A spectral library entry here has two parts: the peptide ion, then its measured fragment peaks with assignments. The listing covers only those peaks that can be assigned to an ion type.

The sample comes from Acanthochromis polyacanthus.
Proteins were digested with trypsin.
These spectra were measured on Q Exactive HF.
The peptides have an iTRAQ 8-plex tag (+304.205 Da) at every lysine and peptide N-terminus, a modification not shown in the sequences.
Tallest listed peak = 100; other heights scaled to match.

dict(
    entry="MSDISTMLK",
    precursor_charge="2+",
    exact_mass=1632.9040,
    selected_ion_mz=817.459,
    ions={
    104.05: (12, "immonium M"),
    305.21: (39, "cleaved tag"),
    408.25: (21, "a1"),
    436.25: (67, "b1"),
    451.32: (74, "y1"),
    523.28: (7, "b2"),
    564.40: (25, "y2"),
    638.31: (100, "b3"),
    695.44: (12, "y3"),
    723.39: (5, "a4"),
    751.40: (35, "b4"),
    796.48: (6, "y4"),
    820.41: (7, "b5-H2O"),
    838.43: (7, "b5"),
    883.52: (18, "y5"),
    921.46: (17, "b6-H2O"),
    939.47: (20, "b6"),
    996.60: (16, "y6"),
    1052.50: (12, "b7-H2O"),
    1070.51: (15, "b7"),
    1183.59: (18, "b8"),
    1198.65: (17, "y8")
}
)
Probability: 99%

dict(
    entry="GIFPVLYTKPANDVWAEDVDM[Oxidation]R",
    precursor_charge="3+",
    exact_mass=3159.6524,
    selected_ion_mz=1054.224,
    ions={
    136.08: (11, "immonium Y"),
    169.13: (7, "internal PV-CO"),
    175.12: (19, "y1"),
    197.13: (8, "internal PV"),
    258.16: (100, "y2-CH4SO"),
    283.14: (5, "internal PAN"),
    305.21: (20, "cleaved tag"),
    310.21: (6, "internal PVL"),
    322.15: (70, "y2"),
    362.23: (83, "b1"),
    373.18: (5, "y3-CH4SO"),
    398.17: (11, "internal PAND"),
    447.32: (44, "a2"),
    472.25: (22, "y4-CH4SO"),
    475.32: (95, "b2"),
    536.25: (14, "y4"),
    587.28: (8, "y5-CH4SO"),
    594.39: (21, "a3"),
    622.38: (92, "b3"),
    651.28: (6, "y5"),
    719.44: (6, "b4"),
    790.51: (6, "a5"),
    814.50: (6, "b9²⁺"),
    818.51: (28, "b5"),
    851.35: (6, "y7"),
    931.59: (24, "b6"),
    973.43: (15, "y8-CH4SO"),
    1006.62: (10, "internal PVLYTK"),
    1037.44: (8, "y8"),
    1072.50: (17, "y9-CH4SO"),
    1094.65: (13, "b7"),
    1136.48: (6, "y9"),
    1177.69: (8, "b8-H2O"),
    1195.71: (6, "b8"),
    1469.67: (42, "y13-CH4SO"),
    1533.67: (16, "y13")
}
)
Probability: 99%

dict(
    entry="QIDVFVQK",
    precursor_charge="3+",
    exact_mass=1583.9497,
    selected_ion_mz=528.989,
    ions={
    101.07: (11, "immonium Q"),
    305.21: (30, "cleaved tag"),
    433.27: (41, "b1"),
    451.32: (100, "y1"),
    546.36: (21, "b2"),
    562.35: (11, "y2-NH3"),
    579.38: (7, "y2"),
    633.38: (11, "a3"),
    661.38: (23, "b3"),
    732.45: (10, "a4"),
    760.45: (16, "b4"),
    907.51: (6, "b5")
}
)
Probability: 99%

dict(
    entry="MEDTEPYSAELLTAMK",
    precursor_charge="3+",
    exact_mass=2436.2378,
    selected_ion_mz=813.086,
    ions={
    102.06: (10, "immonium E"),
    131.08: (6, "internal SA-CO"),
    136.08: (5, "immonium Y"),
    159.08: (16, "internal SA"),
    173.09: (3, "internal TA"),
    187.14: (3, "internal LT-CO"),
    197.13: (7, "internal LT-H2O"),
    199.18: (5, "internal LL-CO"),
    201.09: (15, "internal AE"),
    215.14: (6, "internal LT"),
    227.17: (3, "internal LL"),
    233.13: (22, "internal PY-CO"),
    243.13: (4, "internal EL"),
    261.12: (11, "internal PY"),
    288.12: (15, "internal SAE"),
    305.21: (9, "cleaved tag"),
    330.14: (47, "internal PYS-H2O"),
    348.15: (12, "internal PYS"),
    419.19: (3, "internal PYSA"),
    436.25: (12, "b1"),
    451.32: (43, "y1"),
    548.23: (14, "internal PYSAE"),
    565.29: (8, "b2"),
    582.36: (51, "y2"),
    653.39: (27, "y3"),
    661.32: (3, "internal PYSAEL"),
    680.32: (12, "b3"),
    754.44: (40, "y4"),
    781.36: (8, "b4"),
    867.53: (13, "y5"),
    882.41: (4, "a5"),
    892.40: (6, "b5-H2O"),
    910.41: (100, "b5"),
    980.60: (3, "y6"),
    1007.47: (3, "b6"),
    1142.54: (3, "a7"),
    1170.53: (13, "b7"),
    1239.54: (7, "b8-H2O"),
    1257.56: (5, "b8"),
    1310.58: (3, "b9-H2O"),
    1328.59: (3, "b9"),
    1457.64: (11, "b10")
}
)
Probability: 99%